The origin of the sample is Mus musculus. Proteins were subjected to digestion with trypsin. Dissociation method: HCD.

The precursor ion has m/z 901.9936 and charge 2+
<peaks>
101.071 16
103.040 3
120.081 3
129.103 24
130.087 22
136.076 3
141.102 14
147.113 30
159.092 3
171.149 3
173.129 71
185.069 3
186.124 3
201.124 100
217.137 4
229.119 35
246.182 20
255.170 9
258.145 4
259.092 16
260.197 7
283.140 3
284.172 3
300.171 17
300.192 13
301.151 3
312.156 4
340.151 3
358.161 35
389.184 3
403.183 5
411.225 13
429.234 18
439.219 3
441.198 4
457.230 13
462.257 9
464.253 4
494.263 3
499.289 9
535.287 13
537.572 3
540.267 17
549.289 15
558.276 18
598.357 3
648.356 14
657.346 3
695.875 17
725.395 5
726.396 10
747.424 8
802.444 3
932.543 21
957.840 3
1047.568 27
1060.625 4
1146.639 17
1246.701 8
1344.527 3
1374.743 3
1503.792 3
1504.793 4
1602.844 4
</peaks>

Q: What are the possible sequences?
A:
  TVVEEVVDGKVVSSEVK [99%]

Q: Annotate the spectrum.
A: 129.103 y1-H2O; 130.087 y1-NH3; 147.113 y1; 173.129 a2; 186.124 int. GK; 201.124 b2; 229.119 int. VE; 246.182 y2; 259.092 int. EE; 300.192 b3; 301.151 int. DGK; 340.151 int. VEE-H2O; 358.161 int. VEE; 403.183 int. VSSE; 411.225 b4-H2O; 429.234 b4; 457.230 int. VVEE; 462.257 y4; 540.267 b5-H2O; 549.289 y5; 558.276 b5; 648.356 y6; 657.346 b6; 747.424 y7; 932.543 y9; 1047.568 y10; 1146.639 y11; 1374.743 y13; 1503.792 y14; 1504.793 y14 M+1

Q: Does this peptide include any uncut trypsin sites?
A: 1 left uncut: after K10.